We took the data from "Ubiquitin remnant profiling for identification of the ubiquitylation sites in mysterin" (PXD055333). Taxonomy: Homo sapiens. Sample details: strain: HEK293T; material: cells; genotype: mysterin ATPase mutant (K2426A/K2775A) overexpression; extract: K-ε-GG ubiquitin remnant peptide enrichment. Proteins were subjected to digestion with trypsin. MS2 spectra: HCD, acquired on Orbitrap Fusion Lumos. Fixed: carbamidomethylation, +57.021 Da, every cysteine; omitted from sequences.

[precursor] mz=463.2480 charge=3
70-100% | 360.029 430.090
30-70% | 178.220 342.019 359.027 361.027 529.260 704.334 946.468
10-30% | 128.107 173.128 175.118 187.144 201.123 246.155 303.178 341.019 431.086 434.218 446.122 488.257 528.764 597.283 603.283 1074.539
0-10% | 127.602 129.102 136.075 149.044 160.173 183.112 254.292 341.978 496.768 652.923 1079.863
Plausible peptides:
1) VTIQK[+114.0429]TDNQAR [high, 99%]
Molecular formula: C56H98N20O21
Calculated mass: 1386.7215 Da
Organism: Homo sapiens
Observed mass: 1386.722 Da
Ions assigned: 173.128 (a(2)) | 175.118 (y(1)) | 183.112 (b(2)-H2O) | 201.123 (b(2)) | 246.155 (y(2)) | 488.257 (y(4)) | 528.764 (y(8)-H2O++) | 603.283 (y(5)) | 704.334 (y(6)) | 946.468 (y(7))